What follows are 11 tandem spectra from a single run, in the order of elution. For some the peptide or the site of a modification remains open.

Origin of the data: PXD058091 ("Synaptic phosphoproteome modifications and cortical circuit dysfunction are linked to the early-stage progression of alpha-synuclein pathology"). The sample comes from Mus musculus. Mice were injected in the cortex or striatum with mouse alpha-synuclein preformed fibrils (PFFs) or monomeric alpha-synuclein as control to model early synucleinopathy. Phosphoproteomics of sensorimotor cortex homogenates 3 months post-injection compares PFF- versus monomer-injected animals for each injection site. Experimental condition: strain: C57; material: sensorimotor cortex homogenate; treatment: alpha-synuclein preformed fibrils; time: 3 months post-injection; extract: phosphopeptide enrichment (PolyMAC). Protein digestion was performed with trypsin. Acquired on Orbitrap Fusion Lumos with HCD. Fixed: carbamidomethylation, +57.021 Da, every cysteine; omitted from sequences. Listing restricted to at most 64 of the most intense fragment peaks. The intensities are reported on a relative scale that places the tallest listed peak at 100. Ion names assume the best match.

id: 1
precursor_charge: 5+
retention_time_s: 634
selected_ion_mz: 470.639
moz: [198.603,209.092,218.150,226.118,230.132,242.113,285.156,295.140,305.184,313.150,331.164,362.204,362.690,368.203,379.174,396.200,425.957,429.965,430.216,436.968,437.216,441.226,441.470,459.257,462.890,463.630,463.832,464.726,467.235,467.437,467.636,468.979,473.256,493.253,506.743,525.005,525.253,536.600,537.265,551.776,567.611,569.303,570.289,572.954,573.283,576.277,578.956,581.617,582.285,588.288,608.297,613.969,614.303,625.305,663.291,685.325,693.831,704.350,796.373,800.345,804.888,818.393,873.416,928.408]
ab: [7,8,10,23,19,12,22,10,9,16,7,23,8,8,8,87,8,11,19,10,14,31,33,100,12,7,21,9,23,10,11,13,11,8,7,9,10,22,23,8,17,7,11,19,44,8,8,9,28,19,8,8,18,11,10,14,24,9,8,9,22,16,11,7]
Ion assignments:
218.15	y2
305.18	y3
362.20	y4
459.26	y5
230.13	y5++
362.69	y7++
693.83	y13++
462.89	y13+++
581.62	y17+++
613.97	y18+++
588.29	b16+++
569.30	y6-H2O
570.29	y6-NH3
285.16	y6-H2O++
396.20	b3-NH3
198.60	b3-NH3++
493.25	b4-NH3
704.35	b7-NH3
818.39	b8-NH3
473.26	b9-H2O++
804.89	b15-NH3++
873.42	b16-NH3++
467.24	parent-NH3^5
226.12	internal PQ
242.11	internal PGS
313.15	internal PGSA
663.29	internal PQQHGD
467.44	parent-NH3^5 iso1
467.64	parent-NH3^5 iso2
Possible sequences: {"QQRPPGGNKPQQHGDHQPGSAK": "90%"}
Formula: C97H153N37O32
Species: Mus musculus

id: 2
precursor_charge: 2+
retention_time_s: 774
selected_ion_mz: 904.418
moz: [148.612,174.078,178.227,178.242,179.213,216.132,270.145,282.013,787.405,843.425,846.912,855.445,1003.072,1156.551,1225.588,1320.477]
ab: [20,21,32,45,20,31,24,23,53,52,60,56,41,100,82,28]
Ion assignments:
843.43	y9
1156.55	y12
270.15	b3
1225.59	y13-H3PO4
Possible sequences: {"TPASKS(+79.97)PSEGPGATTSPR": "60%"}

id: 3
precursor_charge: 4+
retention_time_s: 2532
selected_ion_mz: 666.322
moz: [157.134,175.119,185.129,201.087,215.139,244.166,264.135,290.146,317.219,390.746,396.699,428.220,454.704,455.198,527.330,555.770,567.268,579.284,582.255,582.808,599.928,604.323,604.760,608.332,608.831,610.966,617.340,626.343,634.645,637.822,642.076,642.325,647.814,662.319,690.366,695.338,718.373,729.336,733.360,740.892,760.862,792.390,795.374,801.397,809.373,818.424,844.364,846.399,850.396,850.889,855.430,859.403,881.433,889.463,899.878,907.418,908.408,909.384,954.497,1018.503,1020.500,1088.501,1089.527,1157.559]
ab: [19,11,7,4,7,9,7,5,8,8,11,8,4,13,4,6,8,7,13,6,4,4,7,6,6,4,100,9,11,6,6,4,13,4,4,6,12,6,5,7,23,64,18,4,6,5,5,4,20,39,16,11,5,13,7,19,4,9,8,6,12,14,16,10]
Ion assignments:
317.22	y3
604.32	y6
718.37	y7
855.43	y8
428.22	y8++
954.50	y9
740.89	y14++
695.34	b7-H3PO4
Possible sequences: {"KS(+79.97)SSSVHLM(+15.99)EPQTTVVHNATDGIK": "25%", "KSSSS(+79.97)VHLM(+15.99)EPQTTVVHNATDGIK": "25%", "KSSS(+79.97)SVHLM(+15.99)EPQTTVVHNATDGIK": "20%", "KSS(+79.97)SSVHLM(+15.99)EPQTTVVHNATDGIK": "15%"}
Species: Mus musculus

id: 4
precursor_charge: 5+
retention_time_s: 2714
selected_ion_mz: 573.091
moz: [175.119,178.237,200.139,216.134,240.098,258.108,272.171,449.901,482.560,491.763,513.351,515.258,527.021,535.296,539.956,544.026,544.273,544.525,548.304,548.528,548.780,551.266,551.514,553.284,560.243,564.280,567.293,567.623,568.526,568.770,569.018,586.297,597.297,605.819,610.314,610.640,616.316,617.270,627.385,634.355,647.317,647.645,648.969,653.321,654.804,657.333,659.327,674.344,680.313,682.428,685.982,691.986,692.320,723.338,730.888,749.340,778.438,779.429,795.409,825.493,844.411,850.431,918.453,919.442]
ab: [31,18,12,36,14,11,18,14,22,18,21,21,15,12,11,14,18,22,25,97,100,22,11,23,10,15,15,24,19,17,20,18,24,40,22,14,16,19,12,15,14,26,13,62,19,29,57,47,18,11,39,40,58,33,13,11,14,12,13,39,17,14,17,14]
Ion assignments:
513.35	y4
825.49	y7
216.13	b2
634.36	b6
850.43	b8
200.14	y3-NH3++
778.44	y14-H3PO4++
Possible sequences: {"KSVYGVTDETQSQS(+79.97)PVHIPSQPIRK": "60%", "KSVYGVTDETQS(+79.97)QSPVHIPSQPIRK": "30%"}
Species: Mus musculus

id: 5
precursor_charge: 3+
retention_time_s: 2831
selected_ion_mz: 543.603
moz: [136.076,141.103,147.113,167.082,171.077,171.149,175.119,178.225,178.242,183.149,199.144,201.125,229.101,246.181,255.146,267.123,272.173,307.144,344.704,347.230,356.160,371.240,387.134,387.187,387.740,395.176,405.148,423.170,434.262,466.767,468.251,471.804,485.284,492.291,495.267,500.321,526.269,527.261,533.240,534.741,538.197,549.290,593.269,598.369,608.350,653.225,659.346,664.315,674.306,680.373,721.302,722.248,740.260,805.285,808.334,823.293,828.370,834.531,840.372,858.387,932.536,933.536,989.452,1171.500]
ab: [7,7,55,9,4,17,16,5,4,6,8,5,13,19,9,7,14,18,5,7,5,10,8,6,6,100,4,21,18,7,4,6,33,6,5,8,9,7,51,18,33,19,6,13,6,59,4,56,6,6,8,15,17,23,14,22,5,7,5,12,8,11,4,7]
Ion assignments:
147.11	y1
307.14	y2
533.24	y4
267.12	y4++
721.30	y6
808.33	y7
199.14	b2
171.15	a2
387.13	internal PEC
136.08	imm Y
Possible sequences: {"VVMKSYLSGMPECK": "99%"}
Formula: C70H117N17O21S3
Species: Mus musculus

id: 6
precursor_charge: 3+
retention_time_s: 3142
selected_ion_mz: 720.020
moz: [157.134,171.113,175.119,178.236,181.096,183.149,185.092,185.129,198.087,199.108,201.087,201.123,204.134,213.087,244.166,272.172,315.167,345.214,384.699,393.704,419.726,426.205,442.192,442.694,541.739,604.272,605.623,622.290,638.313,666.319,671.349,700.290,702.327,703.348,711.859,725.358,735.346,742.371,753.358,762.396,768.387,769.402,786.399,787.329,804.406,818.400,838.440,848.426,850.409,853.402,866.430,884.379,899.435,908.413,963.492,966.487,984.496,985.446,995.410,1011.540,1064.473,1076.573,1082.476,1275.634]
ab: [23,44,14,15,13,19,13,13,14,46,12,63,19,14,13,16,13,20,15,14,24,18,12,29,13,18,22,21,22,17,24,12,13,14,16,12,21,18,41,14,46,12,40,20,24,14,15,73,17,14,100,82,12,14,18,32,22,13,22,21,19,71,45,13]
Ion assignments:
345.21	y3
700.29	y6
787.33	y7
884.38	y8
442.69	y8++
1082.48	y10
541.74	y10++
703.35	y13++
185.13	b2
666.32	b6
753.36	b7
866.43	b8
963.49	b9
1076.57	b10
786.40	y8-H3PO4
393.70	y8-H3PO4++
984.50	y10-H3PO4
1064.47	y10-H2O
850.41	y16-NH3++
735.35	b7-H2O
848.43	b8-H2O
157.13	a2
725.36	a7
838.44	a8
171.11	internal PT-CO
181.10	internal PT-H2O
185.09	internal PS
199.11	internal PT
201.12	internal SL
Possible sequences: {"ALEQSHSLPLPTPSSTS(+79.97)PTK": "80%", "ALEQSHSLPLPTPSS(+79.97)TSPTK": "10%", "ALEQSHSLPLPTPSST(+79.97)SPTK": "10%"}
Species: Mus musculus

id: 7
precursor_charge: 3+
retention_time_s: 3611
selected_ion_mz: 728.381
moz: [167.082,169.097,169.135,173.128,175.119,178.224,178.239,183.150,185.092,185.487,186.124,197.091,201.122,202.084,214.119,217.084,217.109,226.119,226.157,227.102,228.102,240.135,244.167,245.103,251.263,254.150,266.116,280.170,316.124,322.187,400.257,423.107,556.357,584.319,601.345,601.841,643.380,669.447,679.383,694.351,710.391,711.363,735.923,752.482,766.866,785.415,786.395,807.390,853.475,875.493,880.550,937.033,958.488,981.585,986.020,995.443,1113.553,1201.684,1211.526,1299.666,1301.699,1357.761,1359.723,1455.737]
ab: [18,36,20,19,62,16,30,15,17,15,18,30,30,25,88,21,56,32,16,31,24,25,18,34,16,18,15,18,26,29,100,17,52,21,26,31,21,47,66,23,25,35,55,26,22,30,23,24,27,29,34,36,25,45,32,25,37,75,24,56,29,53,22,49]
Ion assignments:
400.26	y4
556.36	y5
669.45	y6
1455.74	y13
214.12	b2
785.42	b8
752.48	y7-H3PO4
981.59	y9-H3PO4
601.35	y11-H3PO4++
1357.76	y13-H3PO4
679.38	y13-H3PO4++
735.92	y14-H3PO4++
197.09	b2-NH3
710.39	b7-H2O
711.36	b7-NH3
186.12	a2
173.13	internal SL-CO
201.12	internal SL
202.08	internal NS
254.15	internal PGV
316.12	internal NNS
601.84	y11-H3PO4++ iso1
Possible sequences: {"VNNSSLIGVGYTQT(+79.97)LRPGVK": "95%"}
Formula: C92H156N27O32P
Species: Mus musculus

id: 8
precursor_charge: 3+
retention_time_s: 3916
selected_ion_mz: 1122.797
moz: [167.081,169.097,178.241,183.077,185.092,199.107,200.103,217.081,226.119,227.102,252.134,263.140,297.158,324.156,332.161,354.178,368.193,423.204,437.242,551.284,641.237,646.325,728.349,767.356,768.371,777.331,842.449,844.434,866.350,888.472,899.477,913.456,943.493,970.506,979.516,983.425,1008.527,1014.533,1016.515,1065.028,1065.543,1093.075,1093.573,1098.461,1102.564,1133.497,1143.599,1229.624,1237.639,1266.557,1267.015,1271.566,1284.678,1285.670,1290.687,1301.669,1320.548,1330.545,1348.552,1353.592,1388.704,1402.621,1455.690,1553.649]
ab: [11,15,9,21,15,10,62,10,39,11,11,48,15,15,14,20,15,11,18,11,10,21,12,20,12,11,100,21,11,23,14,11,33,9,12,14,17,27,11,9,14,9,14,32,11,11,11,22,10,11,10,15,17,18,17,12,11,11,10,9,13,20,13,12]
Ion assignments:
263.14	y2
641.24	y5
200.10	b2
297.16	b3
368.19	b4
332.16	y3-H3PO4
866.35	y7-H3PO4
1553.65	y14-H3PO4
777.33	y14-H3PO4++
183.08	b2-NH3
1271.57	b24-NH3++
324.16	internal PPE
437.24	internal PPEL
551.28	internal PPELN
Possible sequences: {"AQPAPPELNSESEDYSPSSSETVRS(+79.97)PNS(+79.97)PF": "35%", "AQPAPPELNSESEDYSPSSS(+79.97)ETVRSPNS(+79.97)PF": "20%", "AQPAPPELNSESEDYSPSS(+79.97)SETVRSPNS(+79.97)PF": "10%", "AQPAPPELNSESEDYSPS(+79.97)SSETVRSPNS(+79.97)PF": "10%"}

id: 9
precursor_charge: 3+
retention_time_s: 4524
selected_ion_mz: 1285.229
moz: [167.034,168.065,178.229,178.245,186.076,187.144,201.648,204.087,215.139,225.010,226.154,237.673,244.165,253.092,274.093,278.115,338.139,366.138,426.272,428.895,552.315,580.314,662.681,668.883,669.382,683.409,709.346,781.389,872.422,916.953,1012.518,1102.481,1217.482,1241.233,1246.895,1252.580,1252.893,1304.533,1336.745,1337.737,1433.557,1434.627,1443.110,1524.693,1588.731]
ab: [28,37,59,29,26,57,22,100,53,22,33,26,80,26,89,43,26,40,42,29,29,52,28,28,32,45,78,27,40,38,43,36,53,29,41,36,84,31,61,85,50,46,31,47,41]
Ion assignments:
244.17	y2
781.39	y6
215.14	b2
580.31	b5
709.35	b6
872.42	b7
1102.48	b9
1217.48	b10
1304.53	b11
1433.56	b12
226.15	y2-H2O
426.27	y4-H3PO4
683.41	y6-H3PO4
1012.52	y9-H3PO4
1336.75	y12-H3PO4
668.88	y12-H3PO4++
187.14	a2
552.32	a5
1252.58	parent-H3PO4+++
253.09	internal DH
278.12	internal YN
669.38	y12-H3PO4++ iso1
Possible sequences: {"TLLDHEYDDDSEYNVDSYNMPVKDVDKELS(+79.97)PK": "90%"}
Formula: C163H246N39O65PS
Species: Mus musculus

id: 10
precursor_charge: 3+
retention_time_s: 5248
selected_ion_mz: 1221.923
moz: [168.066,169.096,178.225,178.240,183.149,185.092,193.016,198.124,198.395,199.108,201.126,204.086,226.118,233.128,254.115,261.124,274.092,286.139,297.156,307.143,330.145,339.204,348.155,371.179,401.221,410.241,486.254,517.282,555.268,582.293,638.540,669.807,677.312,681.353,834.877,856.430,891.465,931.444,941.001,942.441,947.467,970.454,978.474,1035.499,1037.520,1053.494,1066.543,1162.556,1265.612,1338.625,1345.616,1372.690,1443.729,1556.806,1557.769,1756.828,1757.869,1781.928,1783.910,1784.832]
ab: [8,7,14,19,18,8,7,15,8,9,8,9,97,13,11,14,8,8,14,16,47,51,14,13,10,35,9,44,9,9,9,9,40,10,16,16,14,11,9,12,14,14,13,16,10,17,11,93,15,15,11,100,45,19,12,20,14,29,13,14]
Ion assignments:
307.14	y2
517.28	y4
677.31	y5
978.47	y8
1162.56	y10
1372.69	y12
1443.73	y13
1556.81	y14
1781.93	y16
891.47	y16++
941.00	y17++
185.09	b2
970.45	b10
254.12	b3-H2O
1053.49	b11-H3PO4
1338.63	b14-H3PO4
1784.83	b18-H3PO4
169.10	internal AP
198.12	internal PQ-CO
199.11	internal PT
226.12	internal PQ
233.13	internal PY-CO
261.12	internal PY
286.14	internal PTS
330.15	internal SPY-H2O
339.20	internal PQI
348.16	internal SPY
410.24	internal PQIA
486.25	internal PSSTL
Possible sequences: {"SPSVSPDRGST(+79.97)PTSPYSVPQIAPLPSSTLCPICK": "35%", "SPSVSPDRGSTPTS(+79.97)PYSVPQIAPLPSSTLCPICK": "20%", "SPSVS(+79.97)PDRGSTPTSPYSVPQIAPLPSSTLCPICK": "20%"}

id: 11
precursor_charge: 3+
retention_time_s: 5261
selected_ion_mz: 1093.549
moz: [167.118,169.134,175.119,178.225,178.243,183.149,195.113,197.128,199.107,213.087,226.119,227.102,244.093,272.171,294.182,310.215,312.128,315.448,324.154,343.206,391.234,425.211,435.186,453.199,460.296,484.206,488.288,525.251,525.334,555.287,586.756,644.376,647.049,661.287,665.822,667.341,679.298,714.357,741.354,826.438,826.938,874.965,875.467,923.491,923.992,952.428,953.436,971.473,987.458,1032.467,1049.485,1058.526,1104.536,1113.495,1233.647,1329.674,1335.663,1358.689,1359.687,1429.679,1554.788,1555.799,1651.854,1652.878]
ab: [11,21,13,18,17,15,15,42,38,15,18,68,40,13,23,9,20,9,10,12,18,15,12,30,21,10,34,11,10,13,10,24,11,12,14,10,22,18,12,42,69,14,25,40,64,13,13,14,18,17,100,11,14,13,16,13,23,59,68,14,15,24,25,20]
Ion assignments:
175.12	y1
952.43	y9
1049.49	y10
525.25	y10++
1358.69	y13
1554.79	y15
1651.85	y16
826.44	y16++
874.97	y17++
923.49	y18++
1032.47	y10-NH3
971.47	b10-H3PO4
1335.66	b14-H3PO4
294.18	internal VPP
310.22	internal PVL
391.23	internal VPPP
488.29	internal PPPPV
826.94	y16++ iso1
875.47	y17++ iso1
923.99	y18++ iso1
953.44	y9 iso1
1359.69	y13 iso1
1555.80	y15 iso1
Possible sequences: {"VSTETSS(+79.97)PLSPPAVPPPPVPVLPGTSSSQTER": "30%", "VS(+79.97)TETSSPLSPPAVPPPPVPVLPGTSSSQTER": "15%", "VSTETSSPLS(+79.97)PPAVPPPPVPVLPGTSSSQTER": "15%", "VSTETS(+79.97)SPLSPPAVPPPPVPVLPGTSSSQTER": "10%"}